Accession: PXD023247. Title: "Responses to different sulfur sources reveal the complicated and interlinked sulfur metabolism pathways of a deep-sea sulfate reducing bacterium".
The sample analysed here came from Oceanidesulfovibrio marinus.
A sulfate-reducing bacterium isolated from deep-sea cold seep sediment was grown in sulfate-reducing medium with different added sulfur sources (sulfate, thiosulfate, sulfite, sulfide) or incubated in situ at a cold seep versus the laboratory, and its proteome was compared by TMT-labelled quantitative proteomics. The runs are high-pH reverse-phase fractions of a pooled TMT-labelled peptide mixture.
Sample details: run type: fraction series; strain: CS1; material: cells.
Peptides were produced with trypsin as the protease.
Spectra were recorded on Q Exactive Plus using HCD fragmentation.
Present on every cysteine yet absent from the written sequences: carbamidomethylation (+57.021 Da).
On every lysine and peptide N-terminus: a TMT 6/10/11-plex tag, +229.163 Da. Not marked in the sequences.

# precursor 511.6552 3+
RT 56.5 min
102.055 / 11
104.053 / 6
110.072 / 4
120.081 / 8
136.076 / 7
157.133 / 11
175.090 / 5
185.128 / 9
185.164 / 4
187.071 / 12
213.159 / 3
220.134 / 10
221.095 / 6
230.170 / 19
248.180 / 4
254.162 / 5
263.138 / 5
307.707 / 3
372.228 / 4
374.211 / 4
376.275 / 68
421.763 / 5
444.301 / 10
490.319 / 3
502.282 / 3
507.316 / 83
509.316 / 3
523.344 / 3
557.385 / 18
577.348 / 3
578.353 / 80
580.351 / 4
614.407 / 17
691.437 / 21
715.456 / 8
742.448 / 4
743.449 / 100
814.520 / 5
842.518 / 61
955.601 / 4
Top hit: TLLGEVLAMK (very high)
Modified residues: only the fixed ones; Calculated monoisotopic mass: 1531.9413 Da; Mass error: +1.6 ppm; Share of listed intensity explained: 86%; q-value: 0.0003; Source protein: PEP-CTERM system TPR-repeat protein PrsT (prsT, A0ABX6NBJ5); Measured neutral mass: 1531.944 Da; Residues whose order the peaks leave open: T1-L2
Peak labels:
102.055 / 11 = E immonium
104.053 / 6 = M immonium
110.072 / 4 = ?
120.081 / 8 = ?
136.076 / 7 = ?
157.133 / 11 = internal-LA-CO
175.090 / 5 = ?
185.128 / 9 = internal-LA
185.164 / 4 = internal-VL-CO
187.071 / 12 = internal-GE
213.159 / 3 = internal-VL
220.134 / 10 = ?
221.095 / 6 = ?
230.170 / 19 = cleaved tag
248.180 / 4 = ?
254.162 / 5 = y2^2+
263.138 / 5 = ?
307.707 / 3 = ?
372.228 / 4 = ?
374.211 / 4 = ?
376.275 / 68 = y1
421.763 / 5 = ?
444.301 / 10 = b2
490.319 / 3 = ?
502.282 / 3 = ?
507.316 / 83 = y2
509.316 / 3 = ?
523.344 / 3 = ?
557.385 / 18 = b3
577.348 / 3 = ?
578.353 / 80 = y3
580.351 / 4 = ?
614.407 / 17 = b4
691.437 / 21 = y4
715.456 / 8 = a5
742.448 / 4 = ?
743.449 / 100 = b5
814.520 / 5 = a6
842.518 / 61 = b6
955.601 / 4 = b7